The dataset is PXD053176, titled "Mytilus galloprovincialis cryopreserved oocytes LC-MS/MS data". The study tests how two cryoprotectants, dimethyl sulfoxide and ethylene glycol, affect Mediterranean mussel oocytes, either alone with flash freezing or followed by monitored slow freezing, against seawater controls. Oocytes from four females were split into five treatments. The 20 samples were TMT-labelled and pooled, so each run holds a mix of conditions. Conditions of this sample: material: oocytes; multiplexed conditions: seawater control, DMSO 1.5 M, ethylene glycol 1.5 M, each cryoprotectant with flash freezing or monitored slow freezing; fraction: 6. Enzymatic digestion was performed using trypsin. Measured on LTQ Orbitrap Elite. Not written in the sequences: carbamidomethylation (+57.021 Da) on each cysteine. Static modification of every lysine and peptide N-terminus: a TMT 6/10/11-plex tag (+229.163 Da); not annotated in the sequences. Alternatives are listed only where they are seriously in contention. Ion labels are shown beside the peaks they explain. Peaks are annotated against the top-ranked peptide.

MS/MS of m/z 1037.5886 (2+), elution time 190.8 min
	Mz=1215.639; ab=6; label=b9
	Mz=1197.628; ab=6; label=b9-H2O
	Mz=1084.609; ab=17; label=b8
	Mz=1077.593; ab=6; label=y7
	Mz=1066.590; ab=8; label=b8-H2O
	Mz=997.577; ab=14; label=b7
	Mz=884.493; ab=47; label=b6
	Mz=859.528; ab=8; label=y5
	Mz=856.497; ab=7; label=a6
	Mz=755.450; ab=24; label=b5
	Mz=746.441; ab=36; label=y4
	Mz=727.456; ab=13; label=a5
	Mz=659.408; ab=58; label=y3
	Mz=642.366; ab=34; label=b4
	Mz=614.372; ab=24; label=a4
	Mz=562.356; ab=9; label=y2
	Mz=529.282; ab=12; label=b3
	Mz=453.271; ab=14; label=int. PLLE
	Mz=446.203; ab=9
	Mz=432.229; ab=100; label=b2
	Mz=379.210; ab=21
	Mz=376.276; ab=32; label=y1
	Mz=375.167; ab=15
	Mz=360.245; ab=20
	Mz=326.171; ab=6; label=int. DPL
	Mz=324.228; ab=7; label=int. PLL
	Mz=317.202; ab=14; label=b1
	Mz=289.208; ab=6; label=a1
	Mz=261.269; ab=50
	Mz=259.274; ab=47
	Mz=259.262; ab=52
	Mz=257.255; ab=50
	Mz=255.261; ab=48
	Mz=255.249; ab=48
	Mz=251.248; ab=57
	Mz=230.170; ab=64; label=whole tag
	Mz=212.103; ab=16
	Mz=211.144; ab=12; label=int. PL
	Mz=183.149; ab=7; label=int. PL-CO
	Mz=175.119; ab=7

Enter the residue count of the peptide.
14 residues in total.

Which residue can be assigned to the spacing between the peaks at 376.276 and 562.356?
With a residue mass of 186.079, tryptophan (W) matches the gap of 186.080.

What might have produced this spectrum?
SDPLLEISMISPWK (confidence 0.99)

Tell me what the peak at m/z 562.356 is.
Peak m/z 562.356 -> y2: the last 2 residues (WK), charge 1+.

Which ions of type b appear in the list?
b1, b2, b3, b4, b5, b6, b7, b8 and b9.

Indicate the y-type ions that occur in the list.
y1, y2, y3, y4, y5 and y7.

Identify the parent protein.
Vitellogenin domain-containing protein (MGAL_10B076141, A0A8B6HLJ4), residues 1023 to 1036; the same sequence is also encoded elsewhere (other genes: 1).